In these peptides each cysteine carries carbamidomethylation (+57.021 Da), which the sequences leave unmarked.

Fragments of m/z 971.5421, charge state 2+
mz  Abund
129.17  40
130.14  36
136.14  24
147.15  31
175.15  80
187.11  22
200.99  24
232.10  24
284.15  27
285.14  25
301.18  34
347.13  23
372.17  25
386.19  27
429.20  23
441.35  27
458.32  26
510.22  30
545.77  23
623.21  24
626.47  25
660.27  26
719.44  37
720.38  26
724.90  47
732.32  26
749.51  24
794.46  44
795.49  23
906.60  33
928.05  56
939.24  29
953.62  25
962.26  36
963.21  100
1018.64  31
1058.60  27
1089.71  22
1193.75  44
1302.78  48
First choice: AGVHEVRPGVQIVAAPWR
ID confidence: highly likely
Precursor mass error: -0.0 ppm
Intensity explained: 33%
Bonds covered: 5 of 17
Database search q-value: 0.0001
Neutral mass: 1941.070 Da
Order taken from the database: A1-G2, V3-E5, V6-R7, P8-A15, P16-W17
Marked peaks: 175.15 is y1+, 724.90 is y13++, 1193.75 is y11+, 794.46 is y7-H2O+, 129.17 is b2+, 962.26 is precursor-H2O++, 441.35 is y3-NH3+, 732.32 is b7-NH3+, 458.32 is y3+, 749.51 is b7+, 795.49 is y7-H2O+ iso1, 347.13 is b4-H2O+

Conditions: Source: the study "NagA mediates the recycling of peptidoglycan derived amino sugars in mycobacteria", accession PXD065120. Organism(s): Mycolicibacterium smegmatis. The proteins were cleaved with trypsin. Which instrument? Orbitrap Fusion. Low-resolution MS/MS; allow 0.5 m/z on fragment masses.